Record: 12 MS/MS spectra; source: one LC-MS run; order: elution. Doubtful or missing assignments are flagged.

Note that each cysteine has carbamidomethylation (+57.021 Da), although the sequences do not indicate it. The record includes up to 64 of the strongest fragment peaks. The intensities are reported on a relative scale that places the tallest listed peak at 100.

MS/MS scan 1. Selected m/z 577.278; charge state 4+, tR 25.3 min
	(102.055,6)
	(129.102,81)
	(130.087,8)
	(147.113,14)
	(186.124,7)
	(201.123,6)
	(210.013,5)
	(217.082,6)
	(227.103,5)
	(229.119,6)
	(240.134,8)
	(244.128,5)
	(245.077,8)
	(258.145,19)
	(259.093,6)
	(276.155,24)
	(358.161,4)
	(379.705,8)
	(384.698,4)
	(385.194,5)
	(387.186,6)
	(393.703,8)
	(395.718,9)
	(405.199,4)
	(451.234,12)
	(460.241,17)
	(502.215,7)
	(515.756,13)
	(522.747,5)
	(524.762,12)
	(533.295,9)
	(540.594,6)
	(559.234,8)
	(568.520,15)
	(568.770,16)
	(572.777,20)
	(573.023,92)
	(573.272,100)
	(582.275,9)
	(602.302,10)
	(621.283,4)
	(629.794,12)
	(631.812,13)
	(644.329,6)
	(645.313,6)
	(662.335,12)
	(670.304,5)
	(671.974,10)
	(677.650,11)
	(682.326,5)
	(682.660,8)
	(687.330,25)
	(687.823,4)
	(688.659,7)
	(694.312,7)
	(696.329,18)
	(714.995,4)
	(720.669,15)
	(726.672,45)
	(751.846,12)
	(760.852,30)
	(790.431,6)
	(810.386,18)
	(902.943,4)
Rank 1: KKDEDMLDWLQEM[Oxidation]FGFQK with an M+2 precursor, 25%; alternatively LYKTAPNMNSCLM[Oxidation]DLYVEK, 25%; alternatively something unlisted, 50%
More than one sequence is compatible with the scan.
Ion assignments (first sequence):
mz,ion
102.055,Imm-E
129.102,b2(2+)
130.087,y1-NH3
147.113,y1
240.134,y4(2+)
258.145,y2-NH3
387.186,y6(2+)

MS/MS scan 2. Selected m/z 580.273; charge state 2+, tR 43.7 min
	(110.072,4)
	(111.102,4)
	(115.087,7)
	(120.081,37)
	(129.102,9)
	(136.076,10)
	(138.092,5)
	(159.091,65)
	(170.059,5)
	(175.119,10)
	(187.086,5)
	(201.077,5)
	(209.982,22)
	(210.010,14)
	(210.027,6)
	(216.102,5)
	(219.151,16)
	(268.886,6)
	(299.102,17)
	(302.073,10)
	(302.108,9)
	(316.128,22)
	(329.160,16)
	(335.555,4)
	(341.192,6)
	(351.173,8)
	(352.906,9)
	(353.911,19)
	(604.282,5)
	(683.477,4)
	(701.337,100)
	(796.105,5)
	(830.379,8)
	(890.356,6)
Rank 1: AAWEPEYHR with an M+1 precursor, 95%
Explained intensity: 53%
Ion assignments:
mz,ion
110.072,Imm-H
115.087,a2
136.076,Imm-Y
159.091,Imm-W
175.119,y1
316.128,internal WE
329.160,b3
351.173,y5(2+)
604.282,y4
701.337,y5
830.379,y6

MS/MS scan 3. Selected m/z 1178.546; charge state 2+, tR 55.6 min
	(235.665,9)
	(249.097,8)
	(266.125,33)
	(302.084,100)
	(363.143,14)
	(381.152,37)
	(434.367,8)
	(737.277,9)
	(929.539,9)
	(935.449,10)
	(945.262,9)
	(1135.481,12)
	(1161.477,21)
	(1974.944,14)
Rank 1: HQDPVLEGEASEQPATGGTEFR with an M+1 precursor, 60%; alternatively something unlisted, 40%
Ion assignments:
mz,ion
249.097,b2-NH3
266.125,b2
363.143,b3-H2O
381.152,b3
935.449,y9
1974.944,y19

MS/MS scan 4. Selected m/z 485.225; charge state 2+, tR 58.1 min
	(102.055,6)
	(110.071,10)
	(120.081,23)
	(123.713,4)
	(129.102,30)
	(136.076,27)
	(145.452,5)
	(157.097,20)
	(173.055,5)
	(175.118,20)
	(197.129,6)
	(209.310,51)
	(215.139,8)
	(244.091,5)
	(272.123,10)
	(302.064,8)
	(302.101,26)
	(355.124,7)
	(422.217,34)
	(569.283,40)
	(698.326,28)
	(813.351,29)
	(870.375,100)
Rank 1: VGDEFGW[Trp->Kynurenin]R, 90%
Explained intensity: 69%
Ion assignments:
mz,ion
102.055,Imm-E
120.081,Imm-F
129.102,a2
157.097,b2
173.055,internal GD
175.118,y1
272.123,b3
422.217,y3
569.283,y4
698.326,y5
813.351,y6
870.375,y7

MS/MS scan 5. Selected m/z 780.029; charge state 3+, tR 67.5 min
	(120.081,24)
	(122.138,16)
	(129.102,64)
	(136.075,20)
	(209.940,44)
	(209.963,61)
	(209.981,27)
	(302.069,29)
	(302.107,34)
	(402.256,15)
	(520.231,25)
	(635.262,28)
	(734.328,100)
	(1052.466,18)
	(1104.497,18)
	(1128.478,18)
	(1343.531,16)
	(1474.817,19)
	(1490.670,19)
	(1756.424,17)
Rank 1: KEEQIEIM[Oxidation]SEGEAIVDDGSNK with an M+1 precursor, 45%; alternatively KEEQIELM[Oxidation]SEGEAIVDDGSNK with an M+1 precursor, 45%
I/L variants: identical fragment masses.
Ion assignments (first sequence):
mz,ion
129.102,y1-H2O
520.231,y5
635.262,y6
734.328,y7
1104.497,y11
1490.670,b13

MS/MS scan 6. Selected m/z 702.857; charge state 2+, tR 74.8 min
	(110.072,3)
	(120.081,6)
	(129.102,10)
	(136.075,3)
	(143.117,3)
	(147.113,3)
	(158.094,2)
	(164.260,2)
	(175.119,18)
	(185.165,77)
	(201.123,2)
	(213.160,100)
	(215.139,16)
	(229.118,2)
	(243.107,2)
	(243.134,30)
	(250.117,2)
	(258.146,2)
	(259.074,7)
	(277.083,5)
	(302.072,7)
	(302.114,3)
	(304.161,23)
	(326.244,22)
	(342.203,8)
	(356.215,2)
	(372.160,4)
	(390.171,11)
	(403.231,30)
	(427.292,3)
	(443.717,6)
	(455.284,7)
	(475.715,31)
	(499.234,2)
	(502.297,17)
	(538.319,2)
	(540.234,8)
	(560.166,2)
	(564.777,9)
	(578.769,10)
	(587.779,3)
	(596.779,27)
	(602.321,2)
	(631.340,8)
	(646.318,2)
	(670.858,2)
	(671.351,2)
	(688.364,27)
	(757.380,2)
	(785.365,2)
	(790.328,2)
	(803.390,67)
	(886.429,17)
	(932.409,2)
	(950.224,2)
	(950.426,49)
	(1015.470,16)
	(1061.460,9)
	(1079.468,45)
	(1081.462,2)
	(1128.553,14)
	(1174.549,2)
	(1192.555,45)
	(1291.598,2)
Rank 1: LVLEM[Oxidation]N[Deamidated]GEVVER, 99%
Explained intensity: 90%
Ion assignments:
mz,ion
158.094,y1-NH3
175.119,y1
185.165,a2
201.123,internal EV-CO
213.160,b2
215.139,internal LE-CO
229.118,internal EV
243.134,internal LE
304.161,y2
326.244,b3
342.203,internal VLE
372.160,internal LEM[Oxidation]-H2O
390.171,internal LEM[Oxidation]
403.231,y3
427.292,a4
443.717,y8-CH4SO(2+)
455.284,b4
475.715,y8(2+)
502.297,y4
540.234,y9(2+)
564.777,y10-CH4SO(2+)
587.779,y10-H2O(2+)
596.779,y10(2+)
602.321,b5
631.340,y5
646.318,y11(2+)
670.858,p-CH4SO(2+)
688.364,y6
803.390,y7
886.429,y8-CH4SO
932.409,y8-H2O
950.426,y8
1015.470,y9-CH4SO
1061.460,y9-H2O
1079.468,y9
1128.553,y10-CH4SO
1174.549,y10-H2O
1192.555,y10

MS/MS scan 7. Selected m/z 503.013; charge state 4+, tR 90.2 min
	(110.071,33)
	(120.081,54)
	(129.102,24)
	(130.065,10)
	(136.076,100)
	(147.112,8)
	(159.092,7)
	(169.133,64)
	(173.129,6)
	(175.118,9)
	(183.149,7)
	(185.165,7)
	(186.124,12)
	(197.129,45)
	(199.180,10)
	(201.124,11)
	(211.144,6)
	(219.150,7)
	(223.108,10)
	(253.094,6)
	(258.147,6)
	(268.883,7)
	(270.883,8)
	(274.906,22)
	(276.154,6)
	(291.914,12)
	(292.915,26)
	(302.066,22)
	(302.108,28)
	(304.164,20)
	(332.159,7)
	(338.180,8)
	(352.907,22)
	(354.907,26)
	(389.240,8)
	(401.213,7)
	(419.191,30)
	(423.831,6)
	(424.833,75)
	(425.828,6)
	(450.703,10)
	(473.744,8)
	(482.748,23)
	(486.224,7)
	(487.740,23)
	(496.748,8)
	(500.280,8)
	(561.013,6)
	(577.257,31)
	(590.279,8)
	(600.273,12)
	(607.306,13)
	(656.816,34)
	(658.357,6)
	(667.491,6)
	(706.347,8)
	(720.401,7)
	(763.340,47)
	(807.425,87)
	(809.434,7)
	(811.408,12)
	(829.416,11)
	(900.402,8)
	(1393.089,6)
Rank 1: KHSEFISYPISLW[Dioxidation]IEK, 90%
Explained intensity: 40%
Ion assignments:
mz,ion
110.071,Imm-H
120.081,Imm-F
129.102,y1-H2O
136.076,Imm-Y
147.112,y1
159.092,Imm-W
258.147,y2-H2O
276.154,y2
304.164,y4(2+)
389.240,y3
419.191,internal SLW[Dioxidation]
487.740,b8-H2O(2+)
496.748,b8(2+)
500.280,y8-H2O(2+)
590.279,y4-NH3
607.306,y4
720.401,y5
807.425,y6
811.408,b7-H2O
829.416,b7

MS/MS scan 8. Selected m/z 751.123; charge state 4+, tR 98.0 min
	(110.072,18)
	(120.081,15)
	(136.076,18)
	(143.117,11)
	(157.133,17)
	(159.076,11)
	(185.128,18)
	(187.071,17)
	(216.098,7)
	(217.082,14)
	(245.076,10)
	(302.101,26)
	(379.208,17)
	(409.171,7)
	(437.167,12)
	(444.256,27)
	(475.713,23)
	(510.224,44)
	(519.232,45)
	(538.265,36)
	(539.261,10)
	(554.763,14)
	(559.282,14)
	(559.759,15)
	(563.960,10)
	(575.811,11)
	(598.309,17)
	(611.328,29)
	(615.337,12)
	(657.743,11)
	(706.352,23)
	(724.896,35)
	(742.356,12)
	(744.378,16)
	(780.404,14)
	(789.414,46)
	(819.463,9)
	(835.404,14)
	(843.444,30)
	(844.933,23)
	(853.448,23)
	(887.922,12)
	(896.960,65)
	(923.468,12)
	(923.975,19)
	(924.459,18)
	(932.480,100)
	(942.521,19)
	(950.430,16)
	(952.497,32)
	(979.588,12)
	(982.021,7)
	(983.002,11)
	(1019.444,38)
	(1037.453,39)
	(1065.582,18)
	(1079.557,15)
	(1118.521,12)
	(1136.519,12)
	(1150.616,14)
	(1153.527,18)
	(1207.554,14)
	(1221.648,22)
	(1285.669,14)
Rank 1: LASHEPAEDSVASQENIAAHVVEHVFGR with an M+2 precursor, 99%
Explained intensity: 75%
Ion assignments:
mz,ion
110.072,Imm-H
120.081,Imm-F
157.133,a2
159.076,internal AS
185.128,b2
216.098,internal SQ
217.082,internal ED-CO
245.076,internal ED
379.208,y3
475.713,b9(2+)
510.224,b10-H2O(2+)
519.232,b10(2+)
538.265,b5
559.759,b11-H2O(2+)
575.811,y10(2+)
598.309,y16(3+)
611.328,y11(2+)
615.337,y5
706.352,b7
724.896,y13(2+)
744.378,y6
780.404,y14-H2O(2+)
789.414,y14(2+)
835.404,b8
843.444,y7
844.933,y15-NH3(2+)
853.448,y15(2+)
896.960,y16(2+)
923.468,y17-H2O(2+)
923.975,y17-NH3(2+)
932.480,y17(2+)
942.521,y8
950.430,b9
982.021,y18(2+)
1019.444,b10-H2O
1037.453,b10
1079.557,y9
1118.521,b11-H2O
1136.519,b11
1150.616,y10
1207.554,b12
1221.648,y11

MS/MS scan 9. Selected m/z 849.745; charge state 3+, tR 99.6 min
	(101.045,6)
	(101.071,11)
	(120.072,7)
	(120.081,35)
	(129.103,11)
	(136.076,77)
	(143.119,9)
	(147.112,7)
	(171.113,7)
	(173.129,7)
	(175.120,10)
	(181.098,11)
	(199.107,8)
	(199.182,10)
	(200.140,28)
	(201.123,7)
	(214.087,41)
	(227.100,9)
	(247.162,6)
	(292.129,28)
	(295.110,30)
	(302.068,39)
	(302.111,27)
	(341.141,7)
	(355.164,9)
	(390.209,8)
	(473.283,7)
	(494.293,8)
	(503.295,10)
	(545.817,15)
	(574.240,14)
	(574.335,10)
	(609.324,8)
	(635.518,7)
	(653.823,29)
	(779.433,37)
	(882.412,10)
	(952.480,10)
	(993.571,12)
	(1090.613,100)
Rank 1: FM[Oxidation]YDKFDTTYQPTIGIDFLSK with an M+1 precursor, 90%
Explained intensity: 60%
Ion assignments:
mz,ion
101.071,Imm-Q
120.081,Imm-F
129.103,y1-H2O
136.076,Imm-Y
143.119,internal IG-CO
147.112,y1
171.113,internal IG
173.129,internal LS-CO
181.098,internal PT-H2O
199.107,internal PT
201.123,internal LS
292.129,internal YQ
295.110,b2
494.293,y4
545.817,y10(2+)
574.240,b9-H2O(2+)
609.324,y5
779.433,y7
993.571,y9
1090.613,y10

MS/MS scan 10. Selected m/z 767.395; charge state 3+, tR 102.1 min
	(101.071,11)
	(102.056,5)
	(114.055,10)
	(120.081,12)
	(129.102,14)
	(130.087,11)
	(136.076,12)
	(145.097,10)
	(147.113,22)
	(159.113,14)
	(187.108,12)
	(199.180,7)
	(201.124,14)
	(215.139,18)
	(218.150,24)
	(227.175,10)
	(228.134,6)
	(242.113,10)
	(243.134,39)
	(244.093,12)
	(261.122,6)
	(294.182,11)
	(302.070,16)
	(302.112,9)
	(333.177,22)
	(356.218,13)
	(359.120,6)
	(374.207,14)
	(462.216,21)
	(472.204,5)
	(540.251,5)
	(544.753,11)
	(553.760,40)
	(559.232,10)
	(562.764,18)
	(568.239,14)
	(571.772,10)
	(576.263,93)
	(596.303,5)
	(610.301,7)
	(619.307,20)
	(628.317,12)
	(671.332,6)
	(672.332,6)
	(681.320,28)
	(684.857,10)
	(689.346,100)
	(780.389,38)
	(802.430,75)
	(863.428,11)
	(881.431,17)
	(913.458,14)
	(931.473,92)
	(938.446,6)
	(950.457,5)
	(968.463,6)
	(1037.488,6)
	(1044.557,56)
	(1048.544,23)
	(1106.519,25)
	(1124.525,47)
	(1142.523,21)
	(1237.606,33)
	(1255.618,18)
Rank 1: SVEDHIVTSSSLLEILNEDAK with an M+1 precursor, 99%
Explained intensity: 81%
Ion assignments:
mz,ion
102.056,Imm-E
129.102,y1-H2O
130.087,y1-NH3
147.113,y1
159.113,a2
187.108,b2
199.180,internal LL-CO
201.124,y2-NH3
215.139,internal LE-CO
218.150,y2
227.175,internal LL
228.134,internal LN
243.134,internal LE
244.093,internal NE
333.177,y3
356.218,internal LLE
359.120,internal NED
462.216,y4
472.204,internal LNED
559.232,y5-NH3
562.764,b11-H2O(2+)
568.239,b5
571.772,b11(2+)
576.263,y5
619.307,b12-H2O(2+)
628.317,b12(2+)
671.332,y6-H2O
672.332,y6-H2O 13C
681.320,b6
684.857,b13(2+)
689.346,y6
780.389,b7
802.430,y7
863.428,b8-H2O
881.431,b8
913.458,y8-H2O
931.473,y8
950.457,b9-H2O
968.463,b9
1037.488,b10-H2O
1044.557,y9
1124.525,b11-H2O
1142.523,b11
1237.606,b12-H2O
1255.618,b12

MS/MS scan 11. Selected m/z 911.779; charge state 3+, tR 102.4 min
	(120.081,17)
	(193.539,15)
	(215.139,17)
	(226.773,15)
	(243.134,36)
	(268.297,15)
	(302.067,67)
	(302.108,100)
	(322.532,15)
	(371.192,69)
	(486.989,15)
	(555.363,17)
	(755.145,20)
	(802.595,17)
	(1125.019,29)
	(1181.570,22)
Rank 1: IEQICLDGCDHLETAFFQPVALR with an M+1 precursor, 60%; alternatively something unlisted, 40%
Ion assignments:
mz,ion
120.081,Imm-F
215.139,a2
243.134,b2
371.192,b3
555.363,y5
1125.019,y19(2+)
1181.570,y20(2+)

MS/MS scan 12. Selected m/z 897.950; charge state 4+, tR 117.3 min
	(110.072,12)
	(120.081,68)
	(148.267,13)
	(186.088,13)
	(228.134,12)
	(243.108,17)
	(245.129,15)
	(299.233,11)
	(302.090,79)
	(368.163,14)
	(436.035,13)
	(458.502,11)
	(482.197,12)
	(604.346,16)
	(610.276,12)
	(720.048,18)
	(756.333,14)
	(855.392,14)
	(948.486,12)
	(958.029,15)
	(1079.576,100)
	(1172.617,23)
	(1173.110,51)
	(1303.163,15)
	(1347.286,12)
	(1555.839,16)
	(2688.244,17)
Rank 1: EAGQNQQVQNFGEPFFLVIHEGETLEEIKTR with an M+1 precursor, 60%; alternatively something unlisted, 40%
Ion assignments:
mz,ion
110.072,Imm-H
120.081,Imm-F
186.088,internal GQ
228.134,internal QV
243.108,internal QN
245.129,internal PF
368.163,b4-H2O
482.197,b5-H2O
604.346,internal PFFLV
720.048,y18(3+)
756.333,b7
855.392,b8
1079.576,y18(2+)
1172.617,y20(2+)
1173.110,y20(2+) 13C
1303.163,y22(2+)

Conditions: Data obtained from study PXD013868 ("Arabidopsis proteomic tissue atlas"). Sample: Arabidopsis thaliana. Protein cleavage by trypsin. Instrument: Q Exactive HF (fragmentation by HCD).